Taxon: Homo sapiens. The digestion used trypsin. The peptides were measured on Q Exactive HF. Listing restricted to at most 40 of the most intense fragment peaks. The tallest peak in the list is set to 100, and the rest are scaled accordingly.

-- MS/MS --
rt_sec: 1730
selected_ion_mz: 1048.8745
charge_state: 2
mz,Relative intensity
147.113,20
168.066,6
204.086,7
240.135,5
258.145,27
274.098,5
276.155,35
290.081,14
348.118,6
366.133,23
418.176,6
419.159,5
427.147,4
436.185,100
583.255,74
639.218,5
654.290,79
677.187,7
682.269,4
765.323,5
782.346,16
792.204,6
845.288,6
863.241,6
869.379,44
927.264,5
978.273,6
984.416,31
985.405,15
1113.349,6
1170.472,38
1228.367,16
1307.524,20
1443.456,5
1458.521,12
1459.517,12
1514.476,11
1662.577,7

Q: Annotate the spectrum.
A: 147.11 (y1) | 258.15 (y2-18) | 276.16 (y2) | 290.08 (internal C[+57.0215]E) | 348.12 (b3-18) | 366.13 (b3) | 418.18 (y3-18) | 419.16 (b4-18) | 436.19 (y3) | 583.26 (y4) | 639.22 (b6) | 654.29 (y5) | 765.32 (y6-17) | 782.35 (y6) | 869.38 (y7) | 927.26 (b8) | 984.42 (y8) | 1113.35 (b10) | 1170.47 (y10) | 1228.37 (b11) | 1307.52 (y11) | 1443.46 (b13) | 1458.52 (y12) | 1459.52 (y12 isotope) | 1514.48 (b14)

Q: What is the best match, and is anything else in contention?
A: YSDASDC[+47.9847]HGEDSQAFC[+57.0215]EK
Confidence: 0.90